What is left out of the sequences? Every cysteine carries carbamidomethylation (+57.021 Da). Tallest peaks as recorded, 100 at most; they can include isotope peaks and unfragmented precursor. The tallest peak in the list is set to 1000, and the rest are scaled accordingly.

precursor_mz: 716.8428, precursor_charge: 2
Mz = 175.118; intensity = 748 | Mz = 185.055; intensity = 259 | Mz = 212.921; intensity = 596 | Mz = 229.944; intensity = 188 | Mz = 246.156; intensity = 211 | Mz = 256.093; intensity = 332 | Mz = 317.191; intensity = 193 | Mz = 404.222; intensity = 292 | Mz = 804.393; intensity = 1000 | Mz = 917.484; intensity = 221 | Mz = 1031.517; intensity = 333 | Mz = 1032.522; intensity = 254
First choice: DSAQNLSNQASAAR (confident)
Mods: none
Molecular formula: C55H93N21O24
Theoretical neutral mass: 1431.6702 Da
Intensity explained: 83%
Observed mass: 1431.671 Da
Order not fixed by the main ion series: D1-Q4, S7-A10
Fragment annotation:
- y1, 175.118
- y2, 246.156
- y3, 317.191
- y4, 404.222
- y8, 804.393
- y9, 917.484
- y10, 1031.517
- b2-18, 185.055
- b3-18, 256.093
- y10 iso1, 1032.522

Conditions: The analysed material came from Microbacterium sp. LEw-1055. Protease: trypsin. Instrument = Q Exactive HF.